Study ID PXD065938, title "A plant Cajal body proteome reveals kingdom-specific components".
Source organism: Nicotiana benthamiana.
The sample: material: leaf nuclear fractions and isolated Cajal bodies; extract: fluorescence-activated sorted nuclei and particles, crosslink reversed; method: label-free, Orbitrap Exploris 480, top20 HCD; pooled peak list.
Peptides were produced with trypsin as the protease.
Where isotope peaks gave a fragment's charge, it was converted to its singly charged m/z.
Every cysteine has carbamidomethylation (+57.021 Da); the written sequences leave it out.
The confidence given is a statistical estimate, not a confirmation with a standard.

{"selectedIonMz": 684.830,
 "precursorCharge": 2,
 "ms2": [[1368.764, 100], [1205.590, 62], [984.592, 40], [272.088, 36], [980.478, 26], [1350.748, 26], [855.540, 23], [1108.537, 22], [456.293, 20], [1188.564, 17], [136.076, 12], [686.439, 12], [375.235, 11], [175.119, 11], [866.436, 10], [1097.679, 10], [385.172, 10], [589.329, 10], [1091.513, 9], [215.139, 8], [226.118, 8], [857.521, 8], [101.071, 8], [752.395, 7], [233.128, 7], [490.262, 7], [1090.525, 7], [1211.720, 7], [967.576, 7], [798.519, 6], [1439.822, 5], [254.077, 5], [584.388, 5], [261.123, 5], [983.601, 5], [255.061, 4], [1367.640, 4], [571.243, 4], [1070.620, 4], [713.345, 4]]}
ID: YPQNNYVDSLR - very strong
Modified residues: none | Monoisotopic mass: 1367.6470 Da | Backbone bonds with an ion: 9 of 10 | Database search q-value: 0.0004 | Measured neutral mass: 1367.645 Da | Residues whose order the peaks leave open: S9-L10
Peak assignments: y10 at 1205.59, y8 at 980.48, y9 at 1108.54, y10-NH3 at 1188.56, imm(Y) at 136.08, y3 at 375.24, y1 at 175.12, y7 at 866.44, y5 at 589.33, y9-NH3 at 1091.51, imm(Q) at 101.07, y6 at 752.40, a2 at 233.13, y4 at 490.26, y9-H2O at 1090.53, b2 at 261.12